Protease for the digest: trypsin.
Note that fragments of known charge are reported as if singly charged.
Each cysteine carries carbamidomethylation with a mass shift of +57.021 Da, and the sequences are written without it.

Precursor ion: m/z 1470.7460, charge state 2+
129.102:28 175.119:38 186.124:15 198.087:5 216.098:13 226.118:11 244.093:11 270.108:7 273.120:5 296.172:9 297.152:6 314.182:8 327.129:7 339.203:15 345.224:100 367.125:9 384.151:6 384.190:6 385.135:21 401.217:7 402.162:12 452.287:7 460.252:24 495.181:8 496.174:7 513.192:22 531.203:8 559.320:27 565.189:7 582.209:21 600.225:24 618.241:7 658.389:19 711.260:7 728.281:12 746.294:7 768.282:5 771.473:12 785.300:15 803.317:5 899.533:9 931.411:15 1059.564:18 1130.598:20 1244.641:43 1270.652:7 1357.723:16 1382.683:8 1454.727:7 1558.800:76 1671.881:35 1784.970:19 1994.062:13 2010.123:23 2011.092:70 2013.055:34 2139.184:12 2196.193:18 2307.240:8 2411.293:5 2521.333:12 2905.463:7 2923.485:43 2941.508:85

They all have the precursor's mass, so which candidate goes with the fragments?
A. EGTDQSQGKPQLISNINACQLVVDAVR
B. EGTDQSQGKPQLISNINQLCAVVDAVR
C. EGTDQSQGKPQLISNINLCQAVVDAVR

Select A (EGTDQSQGKPQLISNINACQLVVDAVR).

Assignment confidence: 99%
Ions assigned:
- y3, 345.224
- y14, 1558.800
- y11, 1244.641
- y1, 175.119
- y15, 1671.881
- y5, 559.320
- y4, 460.252
- b6-H2O, 600.225
- b5-H2O, 513.192
- b4-H2O, 385.135
- y10, 1130.598
- y16, 1784.970
- y6, 658.389
- y9, 1059.564
- y12, 1357.723
- b8-H2O, 785.300
- int. GK, 186.124
- b9, 931.411
- int. PQL, 339.203
- int. QS, 216.098
- y7, 771.473
- y23-NH3, 2521.333
- int. GTDQ, 402.162
- b7-H2O, 728.281
- int. PQ, 226.118
- int. DQ, 244.093
- y8, 899.533
- b13, 1382.683
- b5, 531.203
- int. QGK, 314.182
- b6, 618.241
- int. PQLI, 452.287
- int. SQGK, 401.217
- b3-H2O, 270.108
- b7, 746.294
- int. QS-H2O, 198.087
- b8, 803.317
- int. SQG, 273.120